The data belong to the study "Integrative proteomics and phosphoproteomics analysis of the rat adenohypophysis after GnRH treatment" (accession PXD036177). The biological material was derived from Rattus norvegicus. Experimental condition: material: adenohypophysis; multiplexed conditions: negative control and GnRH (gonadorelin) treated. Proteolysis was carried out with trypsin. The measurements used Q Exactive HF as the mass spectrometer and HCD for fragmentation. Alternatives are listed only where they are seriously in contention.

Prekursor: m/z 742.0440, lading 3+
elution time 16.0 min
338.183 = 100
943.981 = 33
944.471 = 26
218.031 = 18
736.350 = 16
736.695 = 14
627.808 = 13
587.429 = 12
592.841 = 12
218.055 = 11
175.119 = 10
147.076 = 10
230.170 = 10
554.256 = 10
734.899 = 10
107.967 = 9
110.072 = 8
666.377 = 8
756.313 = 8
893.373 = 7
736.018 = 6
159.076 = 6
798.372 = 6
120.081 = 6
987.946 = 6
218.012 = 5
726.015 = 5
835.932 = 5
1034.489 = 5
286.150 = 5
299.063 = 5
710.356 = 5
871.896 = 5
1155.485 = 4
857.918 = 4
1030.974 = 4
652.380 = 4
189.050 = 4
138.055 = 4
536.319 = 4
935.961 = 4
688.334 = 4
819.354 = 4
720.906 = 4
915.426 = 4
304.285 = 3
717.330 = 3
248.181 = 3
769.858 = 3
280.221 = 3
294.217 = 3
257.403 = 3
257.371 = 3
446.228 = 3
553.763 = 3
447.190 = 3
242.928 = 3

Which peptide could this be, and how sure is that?
[TMT6plex]-K[TMT6plex]PNSGQNFHSDTDYR - 99%

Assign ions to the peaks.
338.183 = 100 [y2]
943.981 = 33 [b13(2+)]
944.471 = 26 [?]
218.031 = 18 [?]
736.350 = 16 [?]
736.695 = 14 [?]
627.808 = 13 [?]
587.429 = 12 [b1]
592.841 = 12 [b7(2+)]
218.055 = 11 [?]
175.119 = 10 [y1]
147.076 = 10 [?]
230.170 = 10 [intact tag]
554.256 = 10 [y4]
734.899 = 10 [b9(2+)]
107.967 = 9 [?]
110.072 = 8 [imm H]
666.377 = 8 [b8(2+)]
756.313 = 8 [y6]
893.373 = 7 [y7]
736.018 = 6 [?]
159.076 = 6 [?]
798.372 = 6 [?]
120.081 = 6 [imm F]
987.946 = 6 [?]
218.012 = 5 [?]
726.015 = 5 [?]
835.932 = 5 [b11(2+)]
1034.489 = 5 [?]
286.150 = 5 [?]
299.063 = 5 [?]
710.356 = 5 [?]
871.896 = 5 [?]
1155.485 = 4 [?]
857.918 = 4 [?]
1030.974 = 4 [?]
652.380 = 4 [?]
189.050 = 4 [?]
138.055 = 4 [?]
536.319 = 4 [?]
935.961 = 4 [?]
688.334 = 4 [?]
819.354 = 4 [y14(2+)]
720.906 = 4 [?]
915.426 = 4 [?]
304.285 = 3 [?]
717.330 = 3 [?]
248.181 = 3 [?]
769.858 = 3 [?]
280.221 = 3 [?]
294.217 = 3 [b1(2+)]
257.403 = 3 [?]
257.371 = 3 [?]
446.228 = 3 [?]
553.763 = 3 [?]
447.190 = 3 [y7(2+)]
242.928 = 3 [?]

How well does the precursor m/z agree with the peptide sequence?
Theoretical m/z = 742.0431, thus error = +1.2 ppm.

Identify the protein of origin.
ubiquitinyl hydrolase 1 (Otud4, A0ABK0LA32), residues 346 to 360; it is shared, with other genes numbering 1.

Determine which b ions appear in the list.
b1, b7, b8, b9, b11 and b13.

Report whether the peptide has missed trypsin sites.
Count: 0.